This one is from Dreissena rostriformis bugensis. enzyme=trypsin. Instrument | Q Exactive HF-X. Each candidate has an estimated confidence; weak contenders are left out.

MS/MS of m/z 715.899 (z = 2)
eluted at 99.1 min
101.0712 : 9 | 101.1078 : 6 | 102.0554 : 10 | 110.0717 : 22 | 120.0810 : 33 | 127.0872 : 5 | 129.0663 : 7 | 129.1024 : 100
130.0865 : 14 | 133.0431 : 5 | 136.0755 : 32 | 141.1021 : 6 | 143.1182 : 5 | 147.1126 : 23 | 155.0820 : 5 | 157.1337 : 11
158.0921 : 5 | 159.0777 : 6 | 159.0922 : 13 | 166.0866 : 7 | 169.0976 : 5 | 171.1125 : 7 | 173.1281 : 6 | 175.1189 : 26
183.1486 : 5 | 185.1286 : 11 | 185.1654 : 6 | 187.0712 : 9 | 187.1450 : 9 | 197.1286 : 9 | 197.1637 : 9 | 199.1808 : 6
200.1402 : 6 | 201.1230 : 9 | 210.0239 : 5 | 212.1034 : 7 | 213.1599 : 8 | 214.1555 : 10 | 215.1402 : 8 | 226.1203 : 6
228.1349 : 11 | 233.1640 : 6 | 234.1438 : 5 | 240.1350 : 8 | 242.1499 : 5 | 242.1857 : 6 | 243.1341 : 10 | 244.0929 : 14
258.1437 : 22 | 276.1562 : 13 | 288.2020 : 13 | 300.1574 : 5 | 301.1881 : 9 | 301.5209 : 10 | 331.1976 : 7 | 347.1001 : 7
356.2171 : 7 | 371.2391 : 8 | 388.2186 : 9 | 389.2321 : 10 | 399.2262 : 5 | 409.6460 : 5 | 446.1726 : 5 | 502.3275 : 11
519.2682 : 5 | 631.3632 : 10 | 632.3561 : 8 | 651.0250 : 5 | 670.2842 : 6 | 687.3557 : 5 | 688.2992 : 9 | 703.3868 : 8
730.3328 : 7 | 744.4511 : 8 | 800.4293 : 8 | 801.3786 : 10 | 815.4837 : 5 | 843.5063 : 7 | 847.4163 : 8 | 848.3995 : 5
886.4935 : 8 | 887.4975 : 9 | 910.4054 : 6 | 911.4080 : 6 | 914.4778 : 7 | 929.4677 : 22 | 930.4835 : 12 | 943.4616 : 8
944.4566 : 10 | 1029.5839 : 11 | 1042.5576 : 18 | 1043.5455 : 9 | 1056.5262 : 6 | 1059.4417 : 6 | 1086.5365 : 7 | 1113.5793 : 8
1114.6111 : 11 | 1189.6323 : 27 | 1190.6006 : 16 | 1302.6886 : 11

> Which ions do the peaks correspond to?
101.1078 [a1], 102.0554 [imm. E], 129.1024 [y1-H2O], 130.0865 [y1-NH3], 133.0431 [imm. C(cam)], 147.1126 [y1], 242.1857 [b2], 258.1437 [y2-H2O], 276.1562 [y2], 347.1001 [int(C[Carbamidomethyl]GE)], 356.2171 [int(LEL)], 389.2321 [y3], 399.2262 [int(GEVL)], 446.1726 [int(C[Carbamidomethyl]GEV)], 502.3275 [y4], 631.3632 [y5], 687.3557 [b6], 744.4511 [y6], 800.4293 [b7], 843.5063 [y7], 929.4677 [b8], 1029.5839 [y9], 1042.5576 [b9], 1189.6323 [y10], 1302.6886 [y11]

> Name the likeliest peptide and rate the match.
KIC[Carbamidomethyl]GEVLELLEK
Confidence: 99%
Could also be: none

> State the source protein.
14-3-3 domain-containing protein (DPMN_189858, A0A9D4IB75, Dreissena polymorpha), residues 99 to 110.

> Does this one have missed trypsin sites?
The chain stayed uncut after K1, which makes 1.